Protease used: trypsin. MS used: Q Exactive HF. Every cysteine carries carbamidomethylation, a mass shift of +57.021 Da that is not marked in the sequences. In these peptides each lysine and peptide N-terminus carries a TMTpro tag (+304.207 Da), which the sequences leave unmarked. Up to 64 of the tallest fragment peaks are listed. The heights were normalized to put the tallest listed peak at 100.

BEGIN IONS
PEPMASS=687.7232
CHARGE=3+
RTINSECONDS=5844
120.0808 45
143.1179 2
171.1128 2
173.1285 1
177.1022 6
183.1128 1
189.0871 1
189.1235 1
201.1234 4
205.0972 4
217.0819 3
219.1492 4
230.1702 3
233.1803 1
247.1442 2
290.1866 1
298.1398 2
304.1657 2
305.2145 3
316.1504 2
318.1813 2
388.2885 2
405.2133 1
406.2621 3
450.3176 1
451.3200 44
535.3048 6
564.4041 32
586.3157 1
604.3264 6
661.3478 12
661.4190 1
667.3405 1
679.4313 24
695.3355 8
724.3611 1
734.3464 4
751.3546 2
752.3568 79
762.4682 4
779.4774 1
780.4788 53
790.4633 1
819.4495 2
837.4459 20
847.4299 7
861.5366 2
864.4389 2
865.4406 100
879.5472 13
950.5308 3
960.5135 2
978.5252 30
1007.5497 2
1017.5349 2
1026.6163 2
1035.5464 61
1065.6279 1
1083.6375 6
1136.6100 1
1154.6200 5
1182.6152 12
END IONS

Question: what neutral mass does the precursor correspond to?
Subtract 1.00728 from the m/z and multiply the result by 3: 2060.148 Da.

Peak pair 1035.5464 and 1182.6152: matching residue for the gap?
Measured gap 147.0688 versus residue mass 147.0684: a match to phenylalanine (F).

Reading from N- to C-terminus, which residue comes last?
The residue is lysine (K).

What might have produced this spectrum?
TECGLLGFVTDLK
Assignment confidence: very strong

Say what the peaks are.
y1 (451.3200), y2 (564.4041), y3 (679.4313), y4 (780.4788), y5 (879.5472), y6 (1026.6163), y7 (1083.6375), b1 (406.2621), b2 (535.3048), b3 (695.3355), b4 (752.3568), b5 (865.4406), b6 (978.5252), b7 (1035.5464), b8 (1182.6152), y3-H2O (661.4190), y4-H2O (762.4682), y5-H2O (861.5366), y7-H2O (1065.6279), y12-H2O++ (819.4495), b4-H2O (734.3464), b5-H2O (847.4299), b6-H2O (960.5135), b7-H2O (1017.5349), a3 (667.3405), a4 (724.3611), a5 (837.4459), a6 (950.5308), a7 (1007.5497), a8 (1154.6200), int GL-CO (143.1179), int GL (171.1128), int VT-CO (173.1285), int GF-CO (177.1022), int VT-H2O (183.1128), int TD-CO (189.0871), int VT (201.1234), int GF (205.0972), int TD (217.0819), int FV-CO (219.1492), int FV (247.1442), int VTD-H2O (298.1398), int GFV (304.1657), int VTD (316.1504), int LGF (318.1813), int GFVT (405.2133), imm(F) (120.0808), whole tag (305.2145)

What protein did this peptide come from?
Plasma membrane calcium-transporting ATPase 4 (Atp2b4, Q64542), residues 535 to 547 (other genes whose proteins hold it: 1).

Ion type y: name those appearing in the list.
y1, y2, y3, y4, y5, y6 and y7.

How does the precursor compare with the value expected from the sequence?
We calculate m/z 687.7230, so the error is +0.2 ppm.